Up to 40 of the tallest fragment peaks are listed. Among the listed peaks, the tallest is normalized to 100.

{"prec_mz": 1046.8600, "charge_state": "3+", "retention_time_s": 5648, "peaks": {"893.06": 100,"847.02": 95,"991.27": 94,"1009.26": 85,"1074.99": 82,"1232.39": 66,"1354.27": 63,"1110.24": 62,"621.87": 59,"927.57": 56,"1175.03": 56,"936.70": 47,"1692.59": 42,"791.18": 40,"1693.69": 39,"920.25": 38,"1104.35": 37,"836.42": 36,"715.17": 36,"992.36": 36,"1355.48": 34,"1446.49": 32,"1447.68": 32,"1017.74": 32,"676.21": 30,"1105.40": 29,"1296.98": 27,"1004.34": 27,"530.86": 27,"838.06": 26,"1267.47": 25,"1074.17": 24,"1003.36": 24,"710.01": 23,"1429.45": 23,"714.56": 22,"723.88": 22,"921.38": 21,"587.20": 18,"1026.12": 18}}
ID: (tmt)-YYFYHGLSWPQLSYIAEDENGK(tmt)
Estimated confidence: confident, 99%
Competing matches: nothing close
Modifications: a TMT 6/10/11-plex tag on the N-terminus and a TMT 6/10/11-plex tag on K22
Chemical formula: C143[13C]8H210N30[15N]2O41
Error: +1.3 ppm
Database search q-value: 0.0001
Measured neutral mass: 3137.558 Da
Peak assignments:
676.21 → y4
791.18 → y5
920.25 → y6
991.27 → y7
1104.35 → y8
1267.47 → y9
1692.59 → y13
847.02 → y13^2
1003.36 → b5
530.86 → b6^2
587.20 → b7^2
1446.49 → b9
723.88 → b9^2
836.42 → b11^2
893.06 → b12^2
936.70 → b13^2
1017.74 → b14^2
1074.99 → b15^2
1110.24 → b16^2
1175.03 → b17^2
1296.98 → b19^2
1429.45 → b9-NH3
1232.39 → b18^2 or a8
921.38 → y6 iso1
992.36 → y7 iso1
1105.40 → y8 iso1
1447.68 → b9 iso1
1693.69 → y13 iso1

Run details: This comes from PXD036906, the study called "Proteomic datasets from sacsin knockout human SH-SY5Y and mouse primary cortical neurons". This sample is of Mus musculus origin. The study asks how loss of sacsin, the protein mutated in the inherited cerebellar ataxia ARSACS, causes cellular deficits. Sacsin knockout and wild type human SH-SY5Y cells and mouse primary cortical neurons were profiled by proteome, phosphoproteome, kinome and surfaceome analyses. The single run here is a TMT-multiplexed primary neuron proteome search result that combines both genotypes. The peptides come from proteins digested with trypsin. MS2 fragmentation method: CID. The fragment scans are low resolution (about ±0.5 m/z).